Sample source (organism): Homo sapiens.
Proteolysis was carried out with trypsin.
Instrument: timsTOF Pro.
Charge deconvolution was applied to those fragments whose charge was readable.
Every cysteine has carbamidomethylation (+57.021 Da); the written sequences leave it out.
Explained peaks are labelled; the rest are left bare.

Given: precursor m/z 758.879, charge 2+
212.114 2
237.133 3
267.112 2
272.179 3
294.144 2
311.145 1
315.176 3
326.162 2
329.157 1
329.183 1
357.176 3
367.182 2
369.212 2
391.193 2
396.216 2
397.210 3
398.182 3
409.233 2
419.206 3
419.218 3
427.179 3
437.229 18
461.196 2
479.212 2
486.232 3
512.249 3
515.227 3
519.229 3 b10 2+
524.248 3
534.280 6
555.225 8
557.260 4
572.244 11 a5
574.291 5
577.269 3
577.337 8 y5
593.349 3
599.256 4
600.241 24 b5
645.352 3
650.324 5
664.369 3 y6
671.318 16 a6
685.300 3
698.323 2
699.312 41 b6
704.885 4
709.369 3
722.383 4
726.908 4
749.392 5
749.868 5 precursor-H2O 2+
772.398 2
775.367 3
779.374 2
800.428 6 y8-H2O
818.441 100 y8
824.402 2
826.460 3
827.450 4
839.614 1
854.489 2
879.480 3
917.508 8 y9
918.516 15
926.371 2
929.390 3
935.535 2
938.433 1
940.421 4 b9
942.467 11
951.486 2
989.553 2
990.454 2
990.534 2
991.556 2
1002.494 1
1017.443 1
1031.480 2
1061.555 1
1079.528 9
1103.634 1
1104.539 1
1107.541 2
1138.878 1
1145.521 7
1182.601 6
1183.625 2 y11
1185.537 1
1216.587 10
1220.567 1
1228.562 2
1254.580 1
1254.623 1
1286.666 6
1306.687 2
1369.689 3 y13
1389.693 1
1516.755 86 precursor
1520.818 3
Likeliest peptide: FADQ(deam)HVPGSPFSVK 0.95
Mods: deamidation on Q4
Theoretical neutral mass: 1515.7358 Da
Explained intensity: 54%
Bond coverage: 7 of 13
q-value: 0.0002
Measured neutral mass: 1515.743 Da